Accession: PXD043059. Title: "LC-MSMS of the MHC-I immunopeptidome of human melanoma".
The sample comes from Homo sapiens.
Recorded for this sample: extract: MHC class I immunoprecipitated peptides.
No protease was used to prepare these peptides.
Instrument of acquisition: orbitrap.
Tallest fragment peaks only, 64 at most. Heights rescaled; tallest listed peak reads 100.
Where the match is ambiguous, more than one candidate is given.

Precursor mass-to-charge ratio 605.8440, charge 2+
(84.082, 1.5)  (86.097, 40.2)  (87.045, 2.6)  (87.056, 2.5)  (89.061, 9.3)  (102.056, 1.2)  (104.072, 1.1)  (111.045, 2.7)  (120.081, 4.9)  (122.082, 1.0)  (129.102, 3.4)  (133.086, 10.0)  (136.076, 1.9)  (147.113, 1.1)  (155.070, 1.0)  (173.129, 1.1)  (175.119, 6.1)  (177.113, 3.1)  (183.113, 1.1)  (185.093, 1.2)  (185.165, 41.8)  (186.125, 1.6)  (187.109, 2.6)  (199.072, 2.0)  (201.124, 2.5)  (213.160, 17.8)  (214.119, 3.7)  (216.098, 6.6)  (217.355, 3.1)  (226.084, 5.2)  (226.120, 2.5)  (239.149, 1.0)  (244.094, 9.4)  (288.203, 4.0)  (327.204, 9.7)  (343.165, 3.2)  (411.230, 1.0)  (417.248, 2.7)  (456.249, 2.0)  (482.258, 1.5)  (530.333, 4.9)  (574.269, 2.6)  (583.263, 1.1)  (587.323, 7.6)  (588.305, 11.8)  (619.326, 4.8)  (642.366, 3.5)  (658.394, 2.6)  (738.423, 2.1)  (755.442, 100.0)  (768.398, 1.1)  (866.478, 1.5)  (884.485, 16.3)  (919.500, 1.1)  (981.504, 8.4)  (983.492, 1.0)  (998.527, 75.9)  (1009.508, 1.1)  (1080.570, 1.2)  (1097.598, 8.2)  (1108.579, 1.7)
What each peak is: {"y2": 288.20, "y3": 417.25, "y4": 530.33, "y5": 658.39, "y6": 755.44, "y7": 884.49, "y8": 998.53, "y9": 1097.60, "b2": 213.16, "b3": 327.20, "b4": 456.25, "y6-NH3": 738.42, "y7-H2O": 866.48, "y8-NH3": 981.50, "y9-NH3": 1080.57, "a2": 185.17, "int VN-CO": 186.13, "int VN": 214.12, "int NE-CO": 216.10, "int NE-H2O": 226.08, "int PQ": 226.12, "int NE": 244.09, "int VNE": 343.17, "imm(L/I)": 86.10, "imm(N)": 87.06, "imm(E)": 102.06}
Proposed peptide: IVNEPQLERL
Match confidence: 99%
Mods: none | Formula: C53H91N15O17 | Mass error: +1.4 ppm | Matched intensity: 78% | Bond coverage: 8 of 9 | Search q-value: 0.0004 | Protein match: Dual E2 ubiquitin-conjugating enzyme/E3 ubiquitin-protein ligase BIRC6 (BIRC6, Q9NR09) | Protein positions: 2374-2383 | Order taken from the database: R9-L10